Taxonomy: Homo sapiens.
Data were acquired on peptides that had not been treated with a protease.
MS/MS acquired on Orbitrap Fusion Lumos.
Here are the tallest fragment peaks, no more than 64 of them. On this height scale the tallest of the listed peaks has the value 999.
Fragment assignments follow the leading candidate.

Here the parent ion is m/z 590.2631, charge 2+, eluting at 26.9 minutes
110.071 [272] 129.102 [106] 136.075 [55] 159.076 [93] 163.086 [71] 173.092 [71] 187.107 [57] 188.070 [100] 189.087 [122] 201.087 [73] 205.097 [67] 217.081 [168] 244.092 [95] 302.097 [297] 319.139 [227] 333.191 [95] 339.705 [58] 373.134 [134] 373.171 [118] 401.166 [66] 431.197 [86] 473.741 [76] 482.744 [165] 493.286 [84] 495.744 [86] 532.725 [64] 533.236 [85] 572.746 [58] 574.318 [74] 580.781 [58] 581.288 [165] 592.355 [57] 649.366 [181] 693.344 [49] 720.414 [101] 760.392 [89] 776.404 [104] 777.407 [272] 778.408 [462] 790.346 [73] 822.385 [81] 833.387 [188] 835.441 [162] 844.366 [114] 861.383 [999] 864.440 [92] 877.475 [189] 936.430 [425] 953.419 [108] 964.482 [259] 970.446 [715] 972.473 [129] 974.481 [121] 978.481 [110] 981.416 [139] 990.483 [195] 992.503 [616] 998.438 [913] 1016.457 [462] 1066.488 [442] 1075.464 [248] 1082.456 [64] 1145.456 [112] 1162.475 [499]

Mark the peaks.
110.071 = Imm-H | 136.075 = Imm-Y | 244.092 = b2 | 319.139 = y2 | 373.134 = internal ENE | 431.197 = b7²⁺ | 533.236 = y8²⁺ | 693.344 = y5 | 790.346 = b6 | 822.385 = y6 | 833.387 = a7 | 861.383 = b7 | 936.430 = y7 | 970.446 = a8 | 981.416 = b8-NH3 | 998.438 = b8

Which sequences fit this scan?
NENERFAHY
Confidence: secure, 99%
Alternatives: nothing close
Likely co-fragmented peptide: GEDVETSKKW [z=2] - 205.097 = y1 | 302.097 = b3 | 333.191 = y2 | 401.166 = b4 | 649.366 = y5 | 778.408 = y6 | 877.475 = y7 | 974.481 = b9 | 992.503 = y8